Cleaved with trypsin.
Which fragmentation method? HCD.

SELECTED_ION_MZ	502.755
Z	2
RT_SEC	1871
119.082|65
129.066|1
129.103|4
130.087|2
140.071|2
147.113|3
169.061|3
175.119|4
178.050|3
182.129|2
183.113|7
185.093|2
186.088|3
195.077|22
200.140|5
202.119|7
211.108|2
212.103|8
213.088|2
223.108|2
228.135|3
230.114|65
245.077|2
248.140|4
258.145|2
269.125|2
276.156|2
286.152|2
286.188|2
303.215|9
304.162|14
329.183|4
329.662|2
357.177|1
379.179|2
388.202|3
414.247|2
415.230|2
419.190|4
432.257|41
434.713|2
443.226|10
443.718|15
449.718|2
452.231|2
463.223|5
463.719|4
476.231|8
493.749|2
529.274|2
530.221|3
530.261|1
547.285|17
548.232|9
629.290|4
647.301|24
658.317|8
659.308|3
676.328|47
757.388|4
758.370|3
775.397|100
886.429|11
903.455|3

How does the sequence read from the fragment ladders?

Charge 2+ and m/z 502.755 put the neutral mass of the precursor at 1003.495 Da.

Reading from the C-terminal end, the y series starts at water plus a proton (19.018):
y1 147.113: +128.095 = K
y2 303.215: +156.102 = R
y3 432.257: +129.042 = E
y4 547.285: +115.028 = D
y5 676.328: +129.043 = E
y6 775.397: +99.069 = V
y7 903.455: +128.058 = Q
From: last y ion; to: whole peptide (MH+); difference: 101.05 = T

b series read N-terminus first; origin at a proton (1.007):
b2 230.114: +229.107 = possibly Q + T
b3 329.183: +99.069 = V

For the matched peptide, TQVEDERK, the calculated mass is 1003.493 Da.

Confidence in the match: 0.99
Interpreted peaks: 129.103 [y(1)-18]; 130.087 [y(1)-17]; 147.113 [y(1)]; 200.140 [int(QV-28)]; 202.119 [a(2)]; 212.103 [b(2)-18]; 213.088 [b(2)-17]; 228.135 [int(QV)]; 230.114 [b(2)]; 245.077 [int(ED)]; 286.152 [int(ER)]; 286.188 [y(2)-17]; 303.215 [y(2)]; 329.183 [b(3)]; 329.662 [y(5)-18^2]; 357.177 [int(QVE)]; 388.202 [y(6)^2]; 414.247 [y(3)-18]; 415.230 [y(3)-17]; 432.257 [y(3)]; 443.226 [y(7)-18^2]; 443.718 [y(7)-17^2]; 452.231 [y(7)^2]; 493.749 [precursor-18^2]; 529.274 [y(4)-18]; 530.221 [int(EDER)]; 530.261 [y(4)-17]; 547.285 [y(4)]; 658.317 [y(5)-18]; 659.308 [y(5)-17]; 676.328 [y(5)]; 757.388 [y(6)-18]; 758.370 [y(6)-17]; 775.397 [y(6)]; 886.429 [y(7)-17]; 903.455 [y(7)]